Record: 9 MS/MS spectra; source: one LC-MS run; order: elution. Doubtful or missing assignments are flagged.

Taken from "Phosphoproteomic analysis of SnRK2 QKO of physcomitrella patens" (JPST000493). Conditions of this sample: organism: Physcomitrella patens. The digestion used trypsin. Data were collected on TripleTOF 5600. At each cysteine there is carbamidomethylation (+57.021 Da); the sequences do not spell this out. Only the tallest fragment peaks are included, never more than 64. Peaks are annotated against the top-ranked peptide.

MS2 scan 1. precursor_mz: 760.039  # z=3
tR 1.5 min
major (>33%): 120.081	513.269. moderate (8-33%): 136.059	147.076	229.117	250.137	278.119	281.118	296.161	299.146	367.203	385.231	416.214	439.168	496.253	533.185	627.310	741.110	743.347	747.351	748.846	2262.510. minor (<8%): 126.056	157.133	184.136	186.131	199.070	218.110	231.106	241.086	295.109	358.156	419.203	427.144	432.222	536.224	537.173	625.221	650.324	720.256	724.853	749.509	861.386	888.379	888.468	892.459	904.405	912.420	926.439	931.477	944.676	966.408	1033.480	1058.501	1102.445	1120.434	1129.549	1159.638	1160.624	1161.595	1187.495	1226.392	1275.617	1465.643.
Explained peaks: no ion series assigned
Top hit: no peptide assigned

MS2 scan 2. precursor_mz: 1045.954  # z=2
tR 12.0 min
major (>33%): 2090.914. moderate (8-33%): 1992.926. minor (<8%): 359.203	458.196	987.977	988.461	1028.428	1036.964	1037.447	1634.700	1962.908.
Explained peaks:
359.203,y3+ +PSR
458.196,b4+
1634.700,b15-H3PO4+
1036.964,p-H2O++
1037.447,p-NH3++
2090.914,p+
Top hit: GREDESTIEVQSFSS[+79.9663]PSR (prob. 30%) / GREDES[+79.9663]TIEVQSFSSPSR (prob. 10%) / GREDESTIEVQS[+79.9663]FSSPSR (prob. 10%) / GREDESTIEVQSFS[+79.9663]SPSR (prob. 5%)

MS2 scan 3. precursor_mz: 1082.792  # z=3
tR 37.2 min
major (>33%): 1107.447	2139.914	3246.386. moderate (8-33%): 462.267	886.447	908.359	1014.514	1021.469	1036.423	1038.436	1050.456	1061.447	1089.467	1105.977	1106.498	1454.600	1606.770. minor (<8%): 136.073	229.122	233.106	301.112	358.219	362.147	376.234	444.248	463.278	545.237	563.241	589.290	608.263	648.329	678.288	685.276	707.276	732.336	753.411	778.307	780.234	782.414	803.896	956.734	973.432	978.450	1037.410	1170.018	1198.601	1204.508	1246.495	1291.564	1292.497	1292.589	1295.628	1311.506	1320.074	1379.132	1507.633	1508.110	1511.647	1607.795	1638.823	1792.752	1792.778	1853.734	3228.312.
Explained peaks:
886.447,y8+
1014.514,y10+ +GA
1198.601,y12+ +PS
1295.628,y13+ +P
648.329,y13++
1792.752,y18+
2139.914,y21+ +PSY
1105.977,y22++ +A
1170.018,y24++ +GA
1291.564,y27++ +GGE
1320.074,y28++ +G
908.359,b10+
1036.423,b12+ +GA
1107.447,b13+ +A
1204.508,b14+ +P
1454.600,b16+ +SY
1511.647,b17+ +G
1507.633,b32++
1021.469,y21-H3PO4++
1061.447,y21-H2O++
1853.734,b21-H3PO4+
136.073,Y immonium
Top hit: MYQGGAGGGEGAAPSYGGTDS[+79.9663]PPSGAGPKIEEVD (prob. 80%) / MYQGGAGGGEGAAPSYGGT[+79.9663]DSPPSGAGPKIEEVD (prob. 5%)

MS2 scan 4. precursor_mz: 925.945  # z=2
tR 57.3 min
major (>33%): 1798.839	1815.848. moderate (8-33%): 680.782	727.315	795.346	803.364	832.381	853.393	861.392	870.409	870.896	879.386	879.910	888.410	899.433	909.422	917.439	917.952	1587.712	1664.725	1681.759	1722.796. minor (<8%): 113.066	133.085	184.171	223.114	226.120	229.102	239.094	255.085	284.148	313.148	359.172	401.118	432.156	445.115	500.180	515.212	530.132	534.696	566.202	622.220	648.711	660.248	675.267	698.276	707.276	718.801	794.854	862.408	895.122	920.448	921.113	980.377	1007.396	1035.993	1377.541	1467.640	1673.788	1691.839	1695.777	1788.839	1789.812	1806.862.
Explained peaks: no ion series assigned
Top hit: none found

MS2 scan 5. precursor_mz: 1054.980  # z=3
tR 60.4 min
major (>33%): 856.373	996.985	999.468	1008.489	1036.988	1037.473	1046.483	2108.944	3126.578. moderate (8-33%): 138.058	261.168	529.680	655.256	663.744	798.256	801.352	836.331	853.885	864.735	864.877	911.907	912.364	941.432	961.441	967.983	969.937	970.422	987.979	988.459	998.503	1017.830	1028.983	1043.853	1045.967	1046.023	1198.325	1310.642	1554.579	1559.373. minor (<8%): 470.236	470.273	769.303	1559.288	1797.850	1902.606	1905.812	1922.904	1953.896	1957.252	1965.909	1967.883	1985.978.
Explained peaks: no ion series assigned
Top hit: unknown

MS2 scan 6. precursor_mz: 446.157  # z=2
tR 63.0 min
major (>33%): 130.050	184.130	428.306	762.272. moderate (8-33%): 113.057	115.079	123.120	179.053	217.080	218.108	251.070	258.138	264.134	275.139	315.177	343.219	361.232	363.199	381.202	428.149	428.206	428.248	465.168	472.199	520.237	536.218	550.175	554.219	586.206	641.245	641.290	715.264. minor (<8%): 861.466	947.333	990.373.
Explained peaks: no ion series assigned
Top hit: no peptide assigned

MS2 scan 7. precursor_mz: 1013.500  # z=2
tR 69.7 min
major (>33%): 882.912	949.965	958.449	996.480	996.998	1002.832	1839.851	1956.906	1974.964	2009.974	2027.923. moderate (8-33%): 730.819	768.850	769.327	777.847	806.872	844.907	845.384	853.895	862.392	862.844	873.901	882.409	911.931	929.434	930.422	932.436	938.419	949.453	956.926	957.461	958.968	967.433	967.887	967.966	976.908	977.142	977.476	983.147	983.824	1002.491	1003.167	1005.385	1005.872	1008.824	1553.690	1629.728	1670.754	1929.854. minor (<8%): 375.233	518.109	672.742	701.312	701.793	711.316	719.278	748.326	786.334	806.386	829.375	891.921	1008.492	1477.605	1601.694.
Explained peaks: no ion series assigned
Top hit: no confident match

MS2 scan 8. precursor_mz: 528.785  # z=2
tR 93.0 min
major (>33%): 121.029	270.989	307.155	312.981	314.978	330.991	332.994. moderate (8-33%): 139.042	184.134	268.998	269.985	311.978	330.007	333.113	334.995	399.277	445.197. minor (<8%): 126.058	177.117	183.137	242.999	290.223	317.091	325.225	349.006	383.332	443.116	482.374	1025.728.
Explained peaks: no ion series assigned
Top hit: no confident match

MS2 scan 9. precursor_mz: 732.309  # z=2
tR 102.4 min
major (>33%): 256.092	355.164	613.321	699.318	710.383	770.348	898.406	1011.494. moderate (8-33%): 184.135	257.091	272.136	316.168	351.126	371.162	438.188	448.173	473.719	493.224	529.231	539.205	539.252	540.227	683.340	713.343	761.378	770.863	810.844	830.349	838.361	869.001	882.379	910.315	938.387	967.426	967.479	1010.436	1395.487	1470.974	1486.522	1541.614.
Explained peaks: no ion series assigned
Top hit: no confident match